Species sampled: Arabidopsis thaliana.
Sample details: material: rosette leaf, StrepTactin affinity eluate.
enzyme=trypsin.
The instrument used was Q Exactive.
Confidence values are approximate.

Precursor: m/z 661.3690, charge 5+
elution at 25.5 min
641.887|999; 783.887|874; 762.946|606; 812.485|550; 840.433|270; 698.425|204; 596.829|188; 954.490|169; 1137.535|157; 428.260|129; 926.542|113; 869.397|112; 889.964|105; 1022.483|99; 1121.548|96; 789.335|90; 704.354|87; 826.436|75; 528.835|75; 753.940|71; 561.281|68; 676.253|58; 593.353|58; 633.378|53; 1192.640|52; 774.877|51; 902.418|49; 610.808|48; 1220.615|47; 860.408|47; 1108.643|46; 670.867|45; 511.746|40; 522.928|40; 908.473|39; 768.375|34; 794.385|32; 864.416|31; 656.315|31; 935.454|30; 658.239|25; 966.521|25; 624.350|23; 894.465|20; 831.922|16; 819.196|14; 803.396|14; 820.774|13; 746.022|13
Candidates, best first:
1) GIMKPRPVSPEMQDIVELPEIARTQALKR - 90%
Modified residues: none
Monoisotopic mass: 3301.8003 Da
Precursor error: +2.5 ppm
Intensity explained: 75%
Cleavages seen: 9 of 28
Stretches of unproven order: G1-E11, M12-Q13, I21-R29
Assignments: 641.89 y11(2+) | 783.89 b14(2+) | 762.95 y13(2+) | 812.49 y14(2+) | 840.43 b15(2+) | 698.43 y12(2+) | 596.83 b11(2+) | 954.49 b17(2+) | 428.26 y11(3+) | 926.54 y16(2+) | 889.96 b16(2+) | 528.84 y9(2+) | 753.94 y13-H2O(2+) | 593.35 y10(2+) | 633.38 y11-NH3(2+) | 1192.64 b11 | 774.88 b14-H2O(2+) | 522.93 b14(3+) | 831.92 b15-NH3(2+)